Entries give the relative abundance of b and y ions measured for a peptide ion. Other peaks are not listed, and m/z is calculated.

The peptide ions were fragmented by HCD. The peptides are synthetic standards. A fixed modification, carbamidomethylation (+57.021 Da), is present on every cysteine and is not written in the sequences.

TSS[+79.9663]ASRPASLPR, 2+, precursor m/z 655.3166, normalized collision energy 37
175.119	370	y1
189.087	60	b2
272.172	220	y2
320.692	50	y6^2
385.256	50	y3
398.743	30	y7^2
442.259	50	y8^2
472.288	70	y4
477.778	260	y9^2
543.325	30	y5
640.378	999	y6

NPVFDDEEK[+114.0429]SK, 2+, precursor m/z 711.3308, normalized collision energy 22
147.113	90	y1
212.103	240	b2
234.145	80	y2
311.171	539	b3
458.240	140	b4
476.283	70	y3
556.249	20	y8^2
573.267	80	b5
605.325	60	y4
605.783	310	y9^2
654.309	729	y10^2
688.294	50	b6
734.368	80	y5
817.336	20	b7
849.395	120	y6
946.379	30	b8
964.422	440	y7
1111.490	999	y8
1188.517	60	b9
1210.559	150	y9
1275.549	80	b10

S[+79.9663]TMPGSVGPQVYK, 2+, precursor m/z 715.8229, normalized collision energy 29
147.113	40	y1
269.053	150	b2
310.176	70	y2
400.094	110	b3
409.245	20	y3
516.280	679	y10^2
581.800	60	y11^2
634.356	60	y5
691.377	200	y6
790.446	60	y7
877.478	50	y8
934.499	110	y9
1031.552	999	y10

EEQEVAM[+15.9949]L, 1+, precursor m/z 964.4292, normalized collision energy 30
259.092	250	b2
279.137	767	y2
350.174	464	y3
387.151	589	b3
449.243	285	y4
516.194	999	b4
615.262	446	b5
686.299	518	b6

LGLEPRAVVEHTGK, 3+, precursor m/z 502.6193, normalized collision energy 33
147.113	40	y1
171.113	90	b2
204.134	50	y2
284.197	20	b3
305.182	130	y3
442.241	50	y4
547.309	410	y10^2
571.283	30	y5
611.831	120	y11^2
668.373	250	y12^2
670.352	30	y6
696.883	999	y13^2

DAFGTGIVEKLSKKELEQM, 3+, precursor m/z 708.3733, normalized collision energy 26
150.058	61	y1
187.071	245	b2
278.117	41	y2
334.140	102	b3
391.161	61	b4
492.209	41	b5
731.403	82	y12^2
787.945	41	y13^2
816.455	265	y14^2
858.980	20	b16^2
866.979	245	y15^2
895.490	999	y16^2
923.501	61	b17^2
969.024	571	y17^2
987.531	41	b18^2
992.508	20	y8

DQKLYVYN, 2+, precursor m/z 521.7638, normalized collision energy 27
133.061	999	y1
244.093	140	b2
296.124	609	y2
372.188	50	b3
374.205	20	b6^2
395.193	40	y3
485.272	100	b4
558.256	20	y4
648.335	180	b5
671.340	10	y5
747.404	380	b6
799.435	140	y6
910.467	140	b7

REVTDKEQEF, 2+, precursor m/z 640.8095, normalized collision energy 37
166.086	170	y1
286.151	80	b2
295.129	10	y2
365.198	20	b6^2
385.219	130	b3
429.719	150	b7^2
486.267	130	b4
493.749	100	b8^2
558.270	80	b9^2
601.294	999	b5
729.389	220	b6
858.432	220	b7
986.490	50	b8

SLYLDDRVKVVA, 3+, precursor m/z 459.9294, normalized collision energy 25
189.123	50	y2
201.123	150	b2
364.187	20	b3
393.745	80	y7^2
451.259	40	y8^2
507.801	170	y9^2
589.332	999	y10^2
645.874	40	y11^2
901.510	30	y8

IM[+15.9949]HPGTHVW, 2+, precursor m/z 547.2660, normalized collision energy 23
205.097	166	y1
261.127	333	b2
304.166	166	y2
395.687	333	b7^2
398.186	333	b3
417.206	333	y7^2
445.221	999	b8^2
696.346	666	y6
790.366	166	b7
833.405	500	y7

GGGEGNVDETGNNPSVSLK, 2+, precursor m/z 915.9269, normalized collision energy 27
147.113	120	y1
172.072	40	b3
260.197	90	y2
301.114	90	b4
347.229	629	y3
358.136	50	b5
446.297	80	y4
472.179	70	b6
533.329	50	y5
571.247	270	b7
630.382	589	y6
686.274	100	b8
737.363	10	y14^2
744.425	170	y7
765.873	50	y15^2
815.317	80	b9
830.395	20	y16^2
858.468	100	y8
858.905	70	y17^2
887.416	20	y18^2
915.489	519	y9
973.386	20	b11
1016.537	480	y10
1087.429	30	b12
1145.580	280	y11
1201.472	90	b13
1260.607	999	y12
1359.675	250	y13
1385.556	10	b15
1473.718	60	y14
1484.625	50	b16
1530.740	80	y15
1571.657	10	b17

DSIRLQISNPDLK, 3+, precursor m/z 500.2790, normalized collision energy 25
147.113	74	y1
203.066	321	b2
236.642	62	y4^2
260.197	308	y2
293.171	25	b5^2
293.663	37	y5^2
316.150	12	b3
337.179	74	y6^2
357.201	456	b6^2
375.224	25	y3
393.721	74	y7^2
413.743	148	b7^2
457.259	136	b8^2
457.751	62	y8^2
472.277	518	y4
514.280	49	b9^2
585.336	111	b5
586.320	358	y5
592.343	444	y10^2
648.885	999	y11^2
673.352	801	y6
692.401	111	y12^2
713.394	542	b6
786.436	284	y7
826.478	111	b7
913.510	37	b8
914.494	25	y8
1027.578	37	y9

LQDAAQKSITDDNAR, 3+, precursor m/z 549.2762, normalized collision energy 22
242.150	234	b2
346.154	37	y6^2
357.177	37	b3
421.722	37	b8^2
428.214	12	b4
475.226	25	y4
478.264	25	b9^2
510.259	25	y9^2
528.788	12	b10^2
574.289	25	y10^2
590.253	49	y5
609.807	86	y11^2
645.326	123	y12^2
691.301	173	y6
702.839	999	y13^2
766.869	111	y14^2
804.385	12	y7
842.437	25	b8
891.417	25	y8